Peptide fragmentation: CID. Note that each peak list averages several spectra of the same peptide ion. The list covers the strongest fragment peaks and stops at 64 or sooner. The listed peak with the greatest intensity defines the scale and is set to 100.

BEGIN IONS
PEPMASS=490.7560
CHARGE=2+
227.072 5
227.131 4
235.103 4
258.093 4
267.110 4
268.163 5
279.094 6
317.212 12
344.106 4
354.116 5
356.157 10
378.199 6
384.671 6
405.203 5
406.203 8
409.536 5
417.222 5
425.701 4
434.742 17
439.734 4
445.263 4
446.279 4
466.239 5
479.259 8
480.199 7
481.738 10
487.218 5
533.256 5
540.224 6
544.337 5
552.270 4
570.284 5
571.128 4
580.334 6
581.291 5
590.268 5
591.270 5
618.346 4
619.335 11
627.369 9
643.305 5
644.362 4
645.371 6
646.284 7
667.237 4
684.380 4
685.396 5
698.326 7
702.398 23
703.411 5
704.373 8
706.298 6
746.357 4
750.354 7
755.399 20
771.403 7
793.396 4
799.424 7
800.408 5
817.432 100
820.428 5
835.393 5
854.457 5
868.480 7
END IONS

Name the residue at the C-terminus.
It is lysine (K).

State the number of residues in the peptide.
The peptide is 9 residues long.

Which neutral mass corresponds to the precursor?
Take the m/z, subtract 1.00728, multiply what remains by 2, and you get 979.497 Da.

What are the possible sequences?
1) YN(+0.98)GTVQGLK, probability 99%

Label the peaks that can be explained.
317.21	y3
445.26	y4
544.34	y5
645.37	y6
702.40	y7
817.43	y8
279.09	b2
627.37	y6-H2O
684.38	y7-H2O
685.40	y7-NH3
799.42	y8-H2O
800.41	y8-NH3
646.28	b6-H2O
481.74	p-H2O^2+
703.41	y7 13C

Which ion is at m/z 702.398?
You are looking at y7 at m/z 702.398, which corresponds to the last 7 residues (GTVQGLK), charge 1+.

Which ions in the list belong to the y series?
y3, y4, y5, y6, y7 and y8.

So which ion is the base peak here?
Peak at m/z 817.432, assigned y8: the last 8 residues (NGTVQGLK), charge 1+.